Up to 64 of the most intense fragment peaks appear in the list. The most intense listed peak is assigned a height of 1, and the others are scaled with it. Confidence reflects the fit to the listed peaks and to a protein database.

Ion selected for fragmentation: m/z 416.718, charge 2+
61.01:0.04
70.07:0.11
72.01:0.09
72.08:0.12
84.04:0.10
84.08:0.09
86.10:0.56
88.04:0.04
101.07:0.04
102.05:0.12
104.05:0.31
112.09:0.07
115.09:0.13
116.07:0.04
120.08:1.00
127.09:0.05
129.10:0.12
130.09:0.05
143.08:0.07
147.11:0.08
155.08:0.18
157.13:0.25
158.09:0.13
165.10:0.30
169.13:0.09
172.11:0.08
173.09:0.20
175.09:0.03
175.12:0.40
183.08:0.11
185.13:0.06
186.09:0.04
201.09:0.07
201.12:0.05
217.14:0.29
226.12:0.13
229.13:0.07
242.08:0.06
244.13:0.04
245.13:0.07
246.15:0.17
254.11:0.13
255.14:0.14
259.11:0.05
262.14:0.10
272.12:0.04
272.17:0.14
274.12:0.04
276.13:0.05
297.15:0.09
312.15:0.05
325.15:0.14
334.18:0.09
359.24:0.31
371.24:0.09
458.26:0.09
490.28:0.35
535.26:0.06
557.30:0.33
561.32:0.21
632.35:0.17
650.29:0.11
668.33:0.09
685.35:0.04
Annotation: 175.12 = y1+ +R, 246.15 = y2+ +A, 359.24 = y3+ +L, 490.28 = y4+ +M, 561.32 = y5+ +A, 632.35 = y6+ +A, 201.09 = b2+ +EA, 272.12 = b3+ +A, 158.09 = y1-NH3+, 229.13 = y2-NH3+, 183.08 = b2-H2O+, 254.11 = b3-H2O+, 325.15 = b4-H2O+, 102.05 = a1+, 173.09 = a2+, 244.13 = a3+, 274.12 = int(AAM), 84.04 = imm. E-H2O, 86.10 = imm. L/I, 104.05 = imm. M, 112.09 = imm. R-NH3
Candidate: EAAAMLAR - 99%
Calculated monoisotopic mass: 831.4273 Da
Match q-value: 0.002
Protein's organism: Nitrospira moscoviensis
Order taken from the database: E1-A2

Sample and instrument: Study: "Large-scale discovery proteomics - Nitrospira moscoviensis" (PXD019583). The sample was prepared from Nitrospira moscoviensis. Experimental condition: run type: fraction series; strain: M-1; genome: NZ_CP011801.1; material: cells; medium: NOB mineral salts medium with nitrite; setting: membrane bioreactor, steady state; extract: soluble protein fraction, high pH reversed-phase fractionated; fraction: high pH fraction 2. Proteins were subjected to digestion with trypsin. Mass spectrometer used: Q Exactive.